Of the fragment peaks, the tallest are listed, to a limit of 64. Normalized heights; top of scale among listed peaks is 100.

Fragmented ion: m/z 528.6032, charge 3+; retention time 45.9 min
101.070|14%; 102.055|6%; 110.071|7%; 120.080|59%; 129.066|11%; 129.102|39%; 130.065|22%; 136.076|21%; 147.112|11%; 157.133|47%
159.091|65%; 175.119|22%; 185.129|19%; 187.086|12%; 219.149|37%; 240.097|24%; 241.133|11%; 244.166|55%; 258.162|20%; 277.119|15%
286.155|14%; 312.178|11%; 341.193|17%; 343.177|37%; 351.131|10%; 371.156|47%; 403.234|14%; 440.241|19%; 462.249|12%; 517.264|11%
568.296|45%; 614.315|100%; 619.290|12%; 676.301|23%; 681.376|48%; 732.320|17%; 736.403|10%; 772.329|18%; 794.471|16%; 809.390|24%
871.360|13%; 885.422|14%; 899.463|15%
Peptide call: QQQEFELLQQHR (0.99)
PTMs: none | Chemical formula: C68H106N22O22 | Precursor error: +1.6 ppm | Backbone bonds with an ion: 7 of 11 | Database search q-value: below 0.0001 | Protein match: Uncharacterized protein (TGME49_250700, A0A125YPU9) | Residues: 801-812 | Organism: Toxoplasma gondii | Measured neutral mass: 1582.788 Da | Order not fixed by the main ion series: Q1-F5
Annotated peaks:
101.070|14% (a1); 102.055|6% (imm E); 110.071|7% (imm H); 120.080|59% (imm F); 129.066|11% (?); 129.102|39% (?); 130.065|22% (?); 136.076|21% (?); 147.112|11% (?); 157.133|47% (?)
159.091|65% (?); 175.119|22% (y1); 185.129|19% (?); 187.086|12% (?); 219.149|37% (?); 240.097|24% (b2-17); 241.133|11% (?); 244.166|55% (?); 258.162|20% (?); 277.119|15% (?)
286.155|14% (?); 312.178|11% (y2); 341.193|17% (y5^2); 343.177|37% (?); 351.131|10% (?); 371.156|47% (?); 403.234|14% (?); 440.241|19% (y3); 462.249|12% (y7^2); 517.264|11% (?)
568.296|45% (y4); 614.315|100% (?); 619.290|12% (?); 676.301|23% (?); 681.376|48% (y5); 732.320|17% (?); 736.403|10% (?); 772.329|18% (b6-18); 794.471|16% (y6); 809.390|24% (?)
871.360|13% (?); 885.422|14% (b7-18); 899.463|15% (?)
Probably mixed in: GVWVPSADPK (2+, m/z 528.28): y1 147.112, y2 244.166, b3 343.177, y5 517.264, y6 614.315, y8 899.463

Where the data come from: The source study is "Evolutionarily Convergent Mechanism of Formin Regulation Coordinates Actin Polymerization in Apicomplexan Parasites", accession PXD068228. The sample was obtained from Toxoplasma gondii ME49. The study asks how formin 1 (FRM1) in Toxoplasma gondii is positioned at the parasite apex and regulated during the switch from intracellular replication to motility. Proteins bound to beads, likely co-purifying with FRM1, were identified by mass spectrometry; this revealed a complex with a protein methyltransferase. Sample details: strain: ME49; extract: in-gel tryptic digest. Proteolytic enzyme: trypsin. The experiment used Orbitrap Eclipse as its mass spectrometer.